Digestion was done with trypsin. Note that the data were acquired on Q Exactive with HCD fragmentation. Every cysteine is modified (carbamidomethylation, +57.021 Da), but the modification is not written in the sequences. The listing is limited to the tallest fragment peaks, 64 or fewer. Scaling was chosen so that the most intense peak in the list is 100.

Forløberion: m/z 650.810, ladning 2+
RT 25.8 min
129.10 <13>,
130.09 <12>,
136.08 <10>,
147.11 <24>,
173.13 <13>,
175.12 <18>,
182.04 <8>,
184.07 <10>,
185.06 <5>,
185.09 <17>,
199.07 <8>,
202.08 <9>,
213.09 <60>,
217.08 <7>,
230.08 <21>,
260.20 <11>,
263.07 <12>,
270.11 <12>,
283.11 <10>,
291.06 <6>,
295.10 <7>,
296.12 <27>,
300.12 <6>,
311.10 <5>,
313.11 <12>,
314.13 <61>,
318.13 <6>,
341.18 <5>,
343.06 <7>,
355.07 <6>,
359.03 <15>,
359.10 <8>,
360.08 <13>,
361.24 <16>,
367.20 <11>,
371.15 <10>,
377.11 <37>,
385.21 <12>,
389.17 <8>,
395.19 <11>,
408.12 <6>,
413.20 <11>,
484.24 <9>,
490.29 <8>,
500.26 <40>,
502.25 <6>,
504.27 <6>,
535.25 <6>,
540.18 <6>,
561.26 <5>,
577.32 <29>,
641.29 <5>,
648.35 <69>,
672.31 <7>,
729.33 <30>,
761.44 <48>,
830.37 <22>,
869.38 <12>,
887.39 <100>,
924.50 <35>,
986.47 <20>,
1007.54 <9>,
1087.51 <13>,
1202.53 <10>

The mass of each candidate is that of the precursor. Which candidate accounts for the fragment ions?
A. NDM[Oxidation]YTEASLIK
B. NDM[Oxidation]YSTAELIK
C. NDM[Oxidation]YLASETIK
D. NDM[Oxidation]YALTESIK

C

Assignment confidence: 99%
Interpreted peaks: 147.11 -> y1 +K | 260.20 -> y2 +I | 361.24 -> y3 +T | 490.29 -> y4 +E | 577.32 -> y5 +S | 648.35 -> y6 +A | 761.44 -> y7 +L | 924.50 -> y8 +Y | 230.08 -> b2 +ND | 377.11 -> b3 +M[Oxidation] | 540.18 -> b4 +Y | 129.10 -> y1-18 | 130.09 -> y1-17 | 1007.54 -> y9-64 | 313.11 -> b3-64 | 359.10 -> b3-18 | 360.08 -> b3-17 | 202.08 -> a2 | 300.12 -> int. SET-18 | 318.13 -> int. SET | 389.17 -> int. ASET | 136.08 -> immonium Y